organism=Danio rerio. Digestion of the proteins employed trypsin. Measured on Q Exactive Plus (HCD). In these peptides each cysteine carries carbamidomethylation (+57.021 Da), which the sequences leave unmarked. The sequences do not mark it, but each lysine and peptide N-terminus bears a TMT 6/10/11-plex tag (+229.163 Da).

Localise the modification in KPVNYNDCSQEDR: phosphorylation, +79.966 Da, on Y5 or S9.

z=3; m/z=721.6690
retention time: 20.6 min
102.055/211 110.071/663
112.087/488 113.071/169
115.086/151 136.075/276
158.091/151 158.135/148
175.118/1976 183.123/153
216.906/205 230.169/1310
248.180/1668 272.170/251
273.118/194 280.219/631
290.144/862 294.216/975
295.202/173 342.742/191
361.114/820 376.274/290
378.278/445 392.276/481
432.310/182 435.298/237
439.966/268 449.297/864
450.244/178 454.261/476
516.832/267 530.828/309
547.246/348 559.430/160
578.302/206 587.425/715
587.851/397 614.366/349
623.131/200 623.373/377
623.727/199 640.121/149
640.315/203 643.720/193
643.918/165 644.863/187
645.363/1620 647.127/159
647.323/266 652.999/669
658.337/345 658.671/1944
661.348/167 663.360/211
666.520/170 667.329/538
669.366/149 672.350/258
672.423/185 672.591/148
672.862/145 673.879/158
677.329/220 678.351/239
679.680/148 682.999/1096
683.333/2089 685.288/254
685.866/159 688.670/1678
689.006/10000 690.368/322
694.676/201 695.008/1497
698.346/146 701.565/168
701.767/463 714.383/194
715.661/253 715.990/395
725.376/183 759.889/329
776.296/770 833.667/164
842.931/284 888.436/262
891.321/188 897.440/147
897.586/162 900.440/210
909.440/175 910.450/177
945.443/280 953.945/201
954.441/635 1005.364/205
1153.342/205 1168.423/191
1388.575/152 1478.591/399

S9 is the modified position, so the peptide reads KPVNYNDCS(ph)QEDR. The evidence from b5^2+ at 530.828, b6^2+ at 587.851 and b7^2+ at 645.363 fits S9 and not Y5.

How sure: 99%
Peak identities:
- 102.06: imm E
- 112.09: imm R-NH3
- 136.08: imm Y
- 158.09: y1-NH3
- 175.12: y1
- 230.17: intact tag
- 273.12: y2-NH3
- 290.14: y2
- 294.22: b1^2+
- 342.74: b2^2+
- 392.28: b3^2+
- 449.30: b4^2+
- 530.83: b5^2+
- 547.25: y4
- 559.43: a1
- 587.43: b1
- 587.85: b6^2+
- 645.36: b7^2+
- 689.01: p-H3PO4^3+
- 715.66: p-H2O^3+
- 715.99: p-NH3^3+
- 725.38: b8^2+
- 759.89: b9-H3PO4^2+
- 776.30: y6-H3PO4
- 888.44: b11-H3PO4^2+
- 891.32: y7-H3PO4
- 897.59: b4
- 1005.36: y8-H3PO4
- 1168.42: y9-H3PO4
- 1478.59: y12-H3PO4